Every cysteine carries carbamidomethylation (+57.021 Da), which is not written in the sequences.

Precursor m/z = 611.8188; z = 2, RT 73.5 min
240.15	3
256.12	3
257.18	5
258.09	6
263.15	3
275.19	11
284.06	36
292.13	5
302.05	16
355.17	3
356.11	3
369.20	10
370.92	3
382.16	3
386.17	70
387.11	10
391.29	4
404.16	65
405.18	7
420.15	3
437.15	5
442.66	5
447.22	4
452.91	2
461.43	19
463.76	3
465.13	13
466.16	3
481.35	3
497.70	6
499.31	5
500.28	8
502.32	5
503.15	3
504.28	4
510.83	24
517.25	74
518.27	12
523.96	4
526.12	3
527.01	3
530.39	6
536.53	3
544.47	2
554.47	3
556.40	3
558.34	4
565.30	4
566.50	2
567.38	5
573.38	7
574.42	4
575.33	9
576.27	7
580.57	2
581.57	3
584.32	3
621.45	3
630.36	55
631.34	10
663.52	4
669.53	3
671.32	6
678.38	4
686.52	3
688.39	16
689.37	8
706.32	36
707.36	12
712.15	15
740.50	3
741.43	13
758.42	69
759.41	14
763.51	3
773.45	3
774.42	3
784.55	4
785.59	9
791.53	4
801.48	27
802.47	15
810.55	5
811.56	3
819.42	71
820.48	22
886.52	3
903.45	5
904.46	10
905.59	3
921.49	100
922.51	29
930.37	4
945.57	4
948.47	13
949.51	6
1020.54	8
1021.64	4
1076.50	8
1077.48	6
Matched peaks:
- y7, 921.49
- y4, 517.25
- b7, 819.42
- y3-H2O, 386.17
- y6, 758.42
- y3, 404.16
- y5, 630.36
- b6, 706.32
- b3-H2O, 284.06
- y7 iso1, 922.51
- b7-H2O, 801.48
- y8(2+), 510.83
- b7 iso1, 820.48
- y7(2+), 461.43
- b6-H2O, 688.39
- b3, 302.05
- b7-H2O iso1, 802.47
- y6 iso1, 759.41
- b8, 948.47
- b4, 465.13
- y6-NH3, 741.43
- b6 iso1, 707.36
- y4 iso1, 518.27
- y2, 275.19
- y3-H2O iso1, 387.11
- y7-NH3, 904.46
- y5 iso1, 631.34
- y8, 1020.54
- b9, 1076.50
- y4-NH3, 500.28
- y3 iso1, 405.18
- y2-NH3, 258.09
- b8 iso1, 949.51
- b9 iso1, 1077.48
- y2-H2O, 257.18
- y7-H2O, 903.45
- a4, 437.15
- y4-H2O, 499.31
- b4-H2O, 447.22
- b8-H2O, 930.37
- y8 iso1, 1021.64
- y7-NH3 iso1, 905.59
- y6-H2O, 740.50
- b4 iso1, 466.16
Proposed peptide: DSVYQLIEQK
Confidence: confident, 99%
Mods: none | Molecular formula: C54H87N13O19 | Calculated mass: 1221.6241 Da | Precursor mass error: -0.9 ppm | Share of listed intensity explained: 80% | Neutral mass: 1221.623 Da | Residues whose order the peaks leave open: D1-S2

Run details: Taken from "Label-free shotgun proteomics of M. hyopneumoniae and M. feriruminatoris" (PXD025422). Species listed for the study: Mesomycoplasma hyopneumoniae 232 and Mycoplasma feriruminatoris. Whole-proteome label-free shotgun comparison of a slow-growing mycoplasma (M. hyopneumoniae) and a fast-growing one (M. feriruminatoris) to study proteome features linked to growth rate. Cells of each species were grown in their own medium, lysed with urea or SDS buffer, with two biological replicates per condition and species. Recorded for this sample: strain: 232; material: cells; medium: Hayflick medium without glucose with 0.5% sodium pyruvate; time: 48 h growth. The proteins were cleaved with trypsin. Mass spectrometer: LTQ Orbitrap Velos. Fragmentation method: CID. MS2 resolution: low (0.5 m/z tolerance).